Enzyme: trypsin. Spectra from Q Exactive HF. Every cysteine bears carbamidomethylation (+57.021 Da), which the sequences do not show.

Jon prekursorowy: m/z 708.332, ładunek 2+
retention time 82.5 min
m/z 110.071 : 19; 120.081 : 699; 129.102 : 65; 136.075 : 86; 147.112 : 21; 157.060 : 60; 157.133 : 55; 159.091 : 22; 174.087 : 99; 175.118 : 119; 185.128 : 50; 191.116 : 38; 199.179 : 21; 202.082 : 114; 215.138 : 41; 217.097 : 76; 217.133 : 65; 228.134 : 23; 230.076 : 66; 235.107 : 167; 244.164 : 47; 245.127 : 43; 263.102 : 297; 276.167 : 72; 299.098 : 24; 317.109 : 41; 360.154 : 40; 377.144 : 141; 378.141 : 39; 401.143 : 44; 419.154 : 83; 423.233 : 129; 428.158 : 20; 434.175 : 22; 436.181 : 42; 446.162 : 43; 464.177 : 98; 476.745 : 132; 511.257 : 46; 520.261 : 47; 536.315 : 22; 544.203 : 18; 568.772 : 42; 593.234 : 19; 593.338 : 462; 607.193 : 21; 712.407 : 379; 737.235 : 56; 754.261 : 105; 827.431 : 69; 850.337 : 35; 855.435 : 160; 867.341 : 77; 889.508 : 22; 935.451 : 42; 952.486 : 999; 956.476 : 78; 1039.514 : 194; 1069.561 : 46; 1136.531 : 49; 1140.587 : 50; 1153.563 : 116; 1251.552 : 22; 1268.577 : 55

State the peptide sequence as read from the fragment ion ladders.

For the precursor at m/z 708.332 in charge state 2+, the neutral mass is 1414.649 Da.

y series, reading in from the C-terminus, initial value water plus a proton (19.018):
y1 175.118: +156.100 = R
y2 276.167: +101.049 = T
y3 423.233: +147.066 = F
y4 536.315: +113.082 = L/I
y5 593.338: +57.023 = G
y7 855.435: +262.097 = perhaps D + F, or M + M (order unknown)
y8 952.486: +97.051 = P
y9 1039.514: +87.028 = S
y10 1153.563: +114.049 = N
y11 1268.577: +115.014 = D
Remainder from the last y ion to MH+: 147.08 = F

b-ion series, N-terminus onward, starting at 1.007 (a proton):
b2 263.102: +262.095 = perhaps D + F, or M + M (order unknown)
b3 377.144: +114.042 = N
b4 464.177: +87.033 = S

Result: FDNSP{262.097}GLFTR, incomplete where a mass is shown. Leu and Ile weigh the same, so both are written L.

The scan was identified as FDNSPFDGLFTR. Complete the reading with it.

262.097 Da is FD, whose residues add up to 262.095.
Calculated mass 1414.652 Da; observed 1414.649 Da.

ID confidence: 99%
Peak assignments: immonium F at 120.081 | NS-CO internal at 174.087 | y1+ at 175.118 | NS internal at 202.082 | PF-CO internal at 217.133 | DN internal at 230.076 | a2+ at 235.107 | PF internal at 245.127 | b2+ at 263.102 | y2+ at 276.167 | DNS-H2O internal at 299.098 | DNS internal at 317.109 | PFD internal at 360.154 | b3+ at 377.144 | y3+ at 423.233 | a4+ at 436.181 | b4-H2O+ at 446.162 | b4+ at 464.177 | y8++ at 476.745 | y9-H2O++ at 511.257 | y9++ at 520.261 | y4+ at 536.315 | b5-NH3+ at 544.203 | y10-NH3++ at 568.772 | y5+ at 593.338 | y7+ at 855.435 | y8-NH3+ at 935.451 | y8+ at 952.486 | y9+ at 1039.514 | y10-NH3+ at 1136.531 | y10+ at 1153.563 | y11-NH3+ at 1251.552 | y11+ at 1268.577